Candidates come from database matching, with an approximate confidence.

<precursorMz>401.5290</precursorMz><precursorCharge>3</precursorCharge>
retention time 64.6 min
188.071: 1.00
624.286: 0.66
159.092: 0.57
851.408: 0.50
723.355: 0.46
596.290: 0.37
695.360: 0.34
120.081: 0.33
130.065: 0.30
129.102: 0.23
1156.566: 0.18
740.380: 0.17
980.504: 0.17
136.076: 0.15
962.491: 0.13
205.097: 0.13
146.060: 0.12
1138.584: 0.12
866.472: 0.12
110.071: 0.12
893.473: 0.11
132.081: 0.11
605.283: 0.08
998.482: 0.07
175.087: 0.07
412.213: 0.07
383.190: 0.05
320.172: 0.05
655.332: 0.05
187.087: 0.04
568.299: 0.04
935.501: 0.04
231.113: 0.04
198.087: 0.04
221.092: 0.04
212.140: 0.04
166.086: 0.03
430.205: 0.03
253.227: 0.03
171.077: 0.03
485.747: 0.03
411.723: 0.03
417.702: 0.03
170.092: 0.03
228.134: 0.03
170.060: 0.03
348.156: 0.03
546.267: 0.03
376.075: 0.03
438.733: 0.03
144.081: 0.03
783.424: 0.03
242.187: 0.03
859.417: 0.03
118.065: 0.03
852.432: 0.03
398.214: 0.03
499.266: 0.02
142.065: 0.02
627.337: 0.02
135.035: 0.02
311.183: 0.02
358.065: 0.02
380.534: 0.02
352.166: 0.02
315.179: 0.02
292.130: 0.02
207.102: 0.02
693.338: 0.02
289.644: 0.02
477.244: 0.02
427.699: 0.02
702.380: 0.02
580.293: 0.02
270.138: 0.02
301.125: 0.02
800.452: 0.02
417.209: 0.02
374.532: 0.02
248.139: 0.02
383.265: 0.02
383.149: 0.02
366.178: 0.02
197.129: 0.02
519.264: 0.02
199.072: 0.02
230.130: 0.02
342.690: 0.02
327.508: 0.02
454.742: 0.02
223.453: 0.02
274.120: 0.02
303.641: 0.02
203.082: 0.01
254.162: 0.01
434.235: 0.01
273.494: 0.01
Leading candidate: GTRDGHVQFW (99%)
Chemical formula: C54H75N17O15; Calculated mass: 1201.5629 Da; Cleavages seen: 6 of 9; Protein match: WD repeat and SOCS box-containing protein 2 (WSB2, Q9NYS7); Protein positions: 351-360; Neutral mass: 1201.565 Da
Ion assignments:
* 624.29 = b6+
* 159.09 = W immonium
* 851.41 = b8+
* 723.36 = b7+
* 596.29 = a6+
* 695.36 = a7+
* 120.08 = F immonium
* 205.10 = y1+
* 110.07 = H immonium
* 998.48 = b9+
* 187.09 = y1-H2O+
* 430.21 = b4+
* 352.17 = y2+
* 315.18 = b3+
* 417.21 = b8-H2O++
* 303.64 = b6-H2O++

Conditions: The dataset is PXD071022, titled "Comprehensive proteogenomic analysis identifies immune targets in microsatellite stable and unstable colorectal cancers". Sample origin: Homo sapiens. Conditions of this sample: material: primary tumor tissue (colon); clinical group: colorectal adenocarcinoma; extract: HLA class I peptides (W6/32 immunoprecipitation). The workflow contained no protease digestion step. MS used: Orbitrap Ascend.